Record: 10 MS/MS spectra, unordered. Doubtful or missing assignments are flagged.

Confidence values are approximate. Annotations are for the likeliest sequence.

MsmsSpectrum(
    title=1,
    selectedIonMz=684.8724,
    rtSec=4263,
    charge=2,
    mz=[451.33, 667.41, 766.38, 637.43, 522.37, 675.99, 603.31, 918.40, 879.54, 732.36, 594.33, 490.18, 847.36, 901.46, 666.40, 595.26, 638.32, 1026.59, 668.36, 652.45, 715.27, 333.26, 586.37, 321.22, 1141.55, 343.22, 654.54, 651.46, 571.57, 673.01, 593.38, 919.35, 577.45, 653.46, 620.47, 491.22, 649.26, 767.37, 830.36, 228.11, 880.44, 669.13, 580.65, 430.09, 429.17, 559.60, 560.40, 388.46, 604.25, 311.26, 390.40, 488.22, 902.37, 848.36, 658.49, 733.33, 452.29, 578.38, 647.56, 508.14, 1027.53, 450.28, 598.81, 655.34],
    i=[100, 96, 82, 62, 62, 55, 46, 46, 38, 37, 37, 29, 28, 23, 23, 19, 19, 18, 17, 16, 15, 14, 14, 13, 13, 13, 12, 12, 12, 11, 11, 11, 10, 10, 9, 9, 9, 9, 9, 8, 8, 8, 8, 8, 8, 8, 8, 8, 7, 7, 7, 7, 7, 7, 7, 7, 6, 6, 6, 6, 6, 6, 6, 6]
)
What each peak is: 451.33 y1, 766.38 y4, 637.43 y3, 522.37 y2, 675.99 prec-H2O++, 603.31 b5, 918.40 b8, 879.54 y5, 732.36 b6, 490.18 b4, 847.36 b7, 901.46 b8-NH3, 638.32 y3 13C, 1026.59 y6, 715.27 b6-NH3, 586.37 b5-NH3, 1141.55 y7, 343.22 b3, 571.57 y7++, 919.35 b8 13C, 491.22 b4 13C, 767.37 y4 13C, 830.36 b7-NH3, 228.11 b2, 880.44 y5 13C, 604.25 b5 13C, 902.37 b8-NH3 13C, 848.36 b7 13C, 733.33 b6 13C, 452.29 y1 13C, 1027.53 y6 13C
Peptide: NLDFLEDAK[+304.2071] 99%

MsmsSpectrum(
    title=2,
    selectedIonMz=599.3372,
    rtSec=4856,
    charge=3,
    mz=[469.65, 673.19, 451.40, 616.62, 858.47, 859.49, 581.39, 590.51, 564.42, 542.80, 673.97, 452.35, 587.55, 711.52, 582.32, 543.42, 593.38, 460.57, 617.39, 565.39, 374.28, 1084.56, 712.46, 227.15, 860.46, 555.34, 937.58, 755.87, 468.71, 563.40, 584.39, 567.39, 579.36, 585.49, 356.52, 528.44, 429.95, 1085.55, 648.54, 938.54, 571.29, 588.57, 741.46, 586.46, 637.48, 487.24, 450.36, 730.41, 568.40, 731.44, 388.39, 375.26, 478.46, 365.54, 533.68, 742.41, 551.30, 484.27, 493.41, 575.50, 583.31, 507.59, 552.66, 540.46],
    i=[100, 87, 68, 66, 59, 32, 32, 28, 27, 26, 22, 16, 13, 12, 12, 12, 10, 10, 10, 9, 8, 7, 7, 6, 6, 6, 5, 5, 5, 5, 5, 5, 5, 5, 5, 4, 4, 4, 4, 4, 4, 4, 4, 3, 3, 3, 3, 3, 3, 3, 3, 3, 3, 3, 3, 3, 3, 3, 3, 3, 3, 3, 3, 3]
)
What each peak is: 469.65 y5++, 673.19 b8++, 451.40 y1, 616.62 b7++, 858.47 b4, 859.49 b4 13C, 564.42 y2, 542.80 b6++, 711.52 y3, 593.38 prec-H2O+++, 460.57 y5-H2O++, 565.39 y2 13C, 1084.56 b6, 937.58 y5, 567.39 b2, 429.95 b4++, 1085.55 b6 13C, 730.41 b3, 478.46 b5++
Peptide: [+304.2071]-FDYQPEFLK[+304.2071] with an M+1 precursor 99%

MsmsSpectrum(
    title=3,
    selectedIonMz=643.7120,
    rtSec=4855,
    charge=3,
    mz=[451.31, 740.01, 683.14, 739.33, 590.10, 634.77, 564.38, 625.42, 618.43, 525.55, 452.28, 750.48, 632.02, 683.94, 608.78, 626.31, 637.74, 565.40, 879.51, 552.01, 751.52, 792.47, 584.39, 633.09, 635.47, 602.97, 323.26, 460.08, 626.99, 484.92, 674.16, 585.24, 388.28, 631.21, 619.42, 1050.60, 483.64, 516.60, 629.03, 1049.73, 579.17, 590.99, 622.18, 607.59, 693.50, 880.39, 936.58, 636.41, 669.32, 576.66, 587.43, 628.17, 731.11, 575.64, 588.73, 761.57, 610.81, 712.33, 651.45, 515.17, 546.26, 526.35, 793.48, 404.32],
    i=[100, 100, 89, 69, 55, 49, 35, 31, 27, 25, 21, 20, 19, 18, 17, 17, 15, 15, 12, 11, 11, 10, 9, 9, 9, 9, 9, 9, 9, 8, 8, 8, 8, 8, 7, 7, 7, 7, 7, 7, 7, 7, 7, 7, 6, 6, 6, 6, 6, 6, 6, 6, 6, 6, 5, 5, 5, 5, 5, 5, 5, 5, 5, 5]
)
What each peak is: 451.31 y1, 683.14 b11++, 739.33 b12++, 590.10 b9++, 564.38 y2, 625.42 y9++, 618.43 b10++, 525.55 y7++ or b8++, 452.28 y1 13C, 750.48 y4, 637.74 prec-H2O+++, 565.40 y2 13C, 879.51 y5 or b6, 751.52 y4 13C, 792.47 b5, 693.50 y3, 936.58 b7, 793.48 b5 13C, 404.32 b1
Peptide: [+304.2071]-VSSTLSGLEGELK[+304.2071] with an M+1 precursor 99%

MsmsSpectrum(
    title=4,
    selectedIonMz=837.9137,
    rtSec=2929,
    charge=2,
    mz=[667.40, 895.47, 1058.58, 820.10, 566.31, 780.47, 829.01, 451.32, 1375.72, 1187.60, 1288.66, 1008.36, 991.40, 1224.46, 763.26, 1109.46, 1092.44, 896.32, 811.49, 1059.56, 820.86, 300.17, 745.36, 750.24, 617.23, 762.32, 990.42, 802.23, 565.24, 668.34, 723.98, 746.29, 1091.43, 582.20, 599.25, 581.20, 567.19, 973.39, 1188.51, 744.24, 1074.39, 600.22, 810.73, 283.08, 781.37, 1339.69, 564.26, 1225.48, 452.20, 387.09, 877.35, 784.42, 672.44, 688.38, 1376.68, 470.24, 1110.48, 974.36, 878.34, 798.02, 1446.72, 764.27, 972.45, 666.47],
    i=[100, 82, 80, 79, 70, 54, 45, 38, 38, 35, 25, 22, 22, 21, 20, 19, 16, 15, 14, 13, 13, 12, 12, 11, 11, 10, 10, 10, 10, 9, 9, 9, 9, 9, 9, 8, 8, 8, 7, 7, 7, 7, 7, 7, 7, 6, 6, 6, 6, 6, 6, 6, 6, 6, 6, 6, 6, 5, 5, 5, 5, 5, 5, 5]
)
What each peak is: 667.40 y3, 895.47 y5, 1058.58 y6, 566.31 y2, 780.47 y4, 829.01 prec-H2O++, 451.32 y1, 1375.72 y9, 1187.60 y7, 1288.66 y8, 1008.36 b9, 991.40 b9-NH3, 1224.46 b11, 763.26 b7-NH3, 1109.46 b10, 1092.44 b10-NH3, 896.32 y5 13C, 1059.56 y6 13C, 300.17 b3, 617.23 b6, 762.32 b7-H2O, 990.42 b9-H2O, 668.34 y3 13C, 723.98 y10++, 1091.43 b10-H2O, 599.25 b6-H2O, 567.19 y2 13C, 1188.51 y7 13C, 283.08 b3-NH3, 781.37 y4 13C, 1225.48 b11 13C, 452.20 y1 13C, 387.09 b4, 877.35 b8-H2O, 688.38 y9++, 1376.68 y9 13C, 470.24 b5-H2O, 1110.48 b10 13C, 1446.72 y10, 764.27 b7-NH3 13C
Peptide: NNASTEYDLTDK[+304.2071] 99%

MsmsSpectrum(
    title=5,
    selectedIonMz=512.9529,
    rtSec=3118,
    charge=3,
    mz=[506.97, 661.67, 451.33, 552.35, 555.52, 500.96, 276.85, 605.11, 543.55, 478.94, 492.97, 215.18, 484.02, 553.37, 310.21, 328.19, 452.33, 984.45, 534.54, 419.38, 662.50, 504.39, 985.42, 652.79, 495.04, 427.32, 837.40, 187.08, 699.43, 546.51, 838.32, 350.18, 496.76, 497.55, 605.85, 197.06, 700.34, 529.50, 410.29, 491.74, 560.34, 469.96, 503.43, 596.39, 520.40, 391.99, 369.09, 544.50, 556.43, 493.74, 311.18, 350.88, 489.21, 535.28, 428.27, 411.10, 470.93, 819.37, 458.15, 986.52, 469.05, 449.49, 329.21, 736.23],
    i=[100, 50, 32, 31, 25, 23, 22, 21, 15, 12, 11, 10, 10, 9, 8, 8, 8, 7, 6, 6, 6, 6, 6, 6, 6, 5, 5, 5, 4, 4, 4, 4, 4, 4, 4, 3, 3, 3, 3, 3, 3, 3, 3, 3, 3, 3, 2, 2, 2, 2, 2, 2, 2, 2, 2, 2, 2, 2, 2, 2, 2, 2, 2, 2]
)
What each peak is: 506.97 prec-H2O+++, 451.33 y1, 552.35 y2, 276.85 y2++, 543.55 b7++, 492.97 b6++, 484.02 b6-H2O++, 553.37 y2 13C, 452.33 y1 13C, 984.45 b6, 520.40 a2
Peptide: [+304.2071]-SRSM[+15.9949]SDTK[+304.2071] with an M+1 precursor 85%

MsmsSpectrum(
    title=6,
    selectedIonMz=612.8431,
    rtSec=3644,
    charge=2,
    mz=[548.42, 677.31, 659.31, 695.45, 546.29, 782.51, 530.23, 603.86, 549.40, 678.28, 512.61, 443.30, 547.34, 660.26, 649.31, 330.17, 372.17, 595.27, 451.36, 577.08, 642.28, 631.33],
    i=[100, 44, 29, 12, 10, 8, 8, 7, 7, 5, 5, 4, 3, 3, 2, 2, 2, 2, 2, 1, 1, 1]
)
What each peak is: 548.42 y2, 677.31 b6, 659.31 b6-H2O, 695.45 y3, 782.51 y4, 530.23 b5, 603.86 prec-H2O++, 549.40 y2 13C, 678.28 b6 13C, 443.30 b4, 660.26 b6-H2O 13C, 649.31 a6, 330.17 b3, 451.36 y1
Peptide: AEELSFPK[+304.2071] 99%

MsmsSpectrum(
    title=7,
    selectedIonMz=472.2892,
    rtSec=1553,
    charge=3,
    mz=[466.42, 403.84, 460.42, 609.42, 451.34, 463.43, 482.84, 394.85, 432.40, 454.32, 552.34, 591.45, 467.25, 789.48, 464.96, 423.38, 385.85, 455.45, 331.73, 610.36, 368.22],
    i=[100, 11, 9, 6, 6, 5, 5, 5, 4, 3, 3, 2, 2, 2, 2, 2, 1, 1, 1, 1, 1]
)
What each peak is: 466.42 prec-H2O+++, 403.84 b6++ or y6-H2O++, 609.42 y3, 451.34 y1, 394.85 b6-H2O++, 432.40 b7++, 552.34 y2, 789.48 b6-NH3, 610.36 y3 13C
Peptide: [+304.2071]-KASGSAGTK[+304.2071] 60%; alternatively K[+304.2071]ASGSAGTK[+304.2071] 25%
The doubt is over which residue is modified.

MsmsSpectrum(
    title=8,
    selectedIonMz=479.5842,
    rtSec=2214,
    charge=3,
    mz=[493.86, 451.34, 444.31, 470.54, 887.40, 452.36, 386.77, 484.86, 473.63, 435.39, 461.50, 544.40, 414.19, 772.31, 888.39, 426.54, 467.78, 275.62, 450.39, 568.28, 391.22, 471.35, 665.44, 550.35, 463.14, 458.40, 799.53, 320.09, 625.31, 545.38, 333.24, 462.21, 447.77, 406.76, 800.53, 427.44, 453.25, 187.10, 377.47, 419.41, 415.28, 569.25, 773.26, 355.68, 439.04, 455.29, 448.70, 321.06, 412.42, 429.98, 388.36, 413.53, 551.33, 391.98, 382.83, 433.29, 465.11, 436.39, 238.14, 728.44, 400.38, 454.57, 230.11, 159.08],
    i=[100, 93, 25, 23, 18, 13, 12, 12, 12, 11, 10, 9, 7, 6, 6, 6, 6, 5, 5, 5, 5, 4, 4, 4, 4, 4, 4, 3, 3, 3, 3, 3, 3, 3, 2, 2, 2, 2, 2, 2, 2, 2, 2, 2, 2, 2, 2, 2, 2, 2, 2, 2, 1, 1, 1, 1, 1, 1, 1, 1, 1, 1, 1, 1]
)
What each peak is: 493.86 b9++, 451.34 y1, 444.31 b8++, 887.40 b8, 452.36 y1 13C, 386.77 b7++, 484.86 b9-H2O++, 473.63 prec-H2O+++, 435.39 y5++ or b8-H2O++, 772.31 b7, 888.39 b8 13C, 568.28 b5, 665.44 y3, 550.35 y2, 625.31 b6, 333.24 y3++, 406.76 y4++, 569.25 b5 13C, 773.26 b7 13C, 551.33 y2 13C
Peptide: HESTLGM[+15.9949]DVK[+304.2071] 99%

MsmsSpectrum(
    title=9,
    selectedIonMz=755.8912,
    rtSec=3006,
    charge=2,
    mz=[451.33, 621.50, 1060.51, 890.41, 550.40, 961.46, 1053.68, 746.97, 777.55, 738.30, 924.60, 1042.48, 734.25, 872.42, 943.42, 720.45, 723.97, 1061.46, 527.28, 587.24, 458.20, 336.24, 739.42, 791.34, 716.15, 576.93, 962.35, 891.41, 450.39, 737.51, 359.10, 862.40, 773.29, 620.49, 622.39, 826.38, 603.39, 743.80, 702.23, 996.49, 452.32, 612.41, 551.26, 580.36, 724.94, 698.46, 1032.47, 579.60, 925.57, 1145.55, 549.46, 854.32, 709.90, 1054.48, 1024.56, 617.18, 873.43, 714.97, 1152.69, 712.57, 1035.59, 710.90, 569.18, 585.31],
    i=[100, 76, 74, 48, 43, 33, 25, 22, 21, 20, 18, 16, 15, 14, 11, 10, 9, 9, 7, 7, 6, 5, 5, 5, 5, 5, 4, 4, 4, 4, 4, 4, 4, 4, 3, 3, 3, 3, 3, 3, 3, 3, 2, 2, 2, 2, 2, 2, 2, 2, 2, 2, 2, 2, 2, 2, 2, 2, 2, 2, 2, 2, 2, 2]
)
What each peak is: 451.33 y1, 621.50 y3, 1060.51 b11, 890.41 b9, 550.40 y2, 961.46 b10, 1053.68 y7, 746.97 prec-H2O++, 777.55 y5, 924.60 y6, 1042.48 b11-H2O, 734.25 b7, 872.42 b9-H2O, 943.42 b10-H2O, 720.45 y4, 1061.46 b11 13C, 587.24 b6, 458.20 b5, 791.34 b8, 576.93 y8++, 962.35 b10 13C, 891.41 b9 13C, 359.10 b4, 862.40 a9, 773.29 b8-H2O, 622.39 y3 13C, 452.32 y1 13C, 612.41 y9++, 551.26 y2 13C, 698.46 y11++, 1032.47 a11, 925.57 y6 13C, 1054.48 y7 13C, 873.43 b9-H2O 13C, 1035.59 y7-H2O
Peptide: DGDAVEM[+15.9949]GVAVK[+304.2071] 99%

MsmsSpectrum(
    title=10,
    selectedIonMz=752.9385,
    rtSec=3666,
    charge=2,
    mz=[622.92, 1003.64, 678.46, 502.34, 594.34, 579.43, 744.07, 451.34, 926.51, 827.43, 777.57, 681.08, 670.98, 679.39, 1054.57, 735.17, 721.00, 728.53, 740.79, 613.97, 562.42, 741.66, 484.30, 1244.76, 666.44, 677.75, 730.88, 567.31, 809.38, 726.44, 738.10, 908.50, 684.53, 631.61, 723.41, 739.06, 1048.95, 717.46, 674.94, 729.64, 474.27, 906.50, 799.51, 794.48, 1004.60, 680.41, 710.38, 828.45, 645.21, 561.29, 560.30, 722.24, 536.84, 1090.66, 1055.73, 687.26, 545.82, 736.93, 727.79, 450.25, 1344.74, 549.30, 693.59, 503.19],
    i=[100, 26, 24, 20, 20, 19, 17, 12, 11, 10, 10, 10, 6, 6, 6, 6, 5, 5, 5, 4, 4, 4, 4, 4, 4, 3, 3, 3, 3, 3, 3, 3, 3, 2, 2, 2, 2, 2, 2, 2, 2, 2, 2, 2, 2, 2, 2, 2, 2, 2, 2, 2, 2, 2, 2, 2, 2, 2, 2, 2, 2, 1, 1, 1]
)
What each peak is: 622.92 y9++, 1003.64 y6, 678.46 y3, 502.34 b5, 594.34 y8++, 579.43 y2, 744.07 prec-H2O++, 451.34 y1, 926.51 b9, 827.43 b8, 777.57 y4, 1054.57 b10, 728.53 b7, 562.42 y2-NH3, 484.30 b5-H2O, 1244.76 y9, 809.38 b8-H2O, 908.50 b9-H2O, 729.64 b7 13C, 474.27 a5, 906.50 y5, 799.51 a8, 1004.60 y6 13C, 710.38 b7-H2O, 828.45 b8 13C, 1055.73 b10 13C, 503.19 b5 13C
Peptide: FIGPSPEVVQK[+304.2071] 99%

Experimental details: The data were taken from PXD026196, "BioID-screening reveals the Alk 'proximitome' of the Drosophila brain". The biological material was derived from Drosophila melanogaster. The sample: material: larval brain; extract: streptavidin pull-down of biotinylated proteins. Protease for the digest: trypsin. MS2 spectra: CID, acquired on Orbitrap Fusion Lumos. Fragment masses are of low resolution, good to about 0.5 m/z.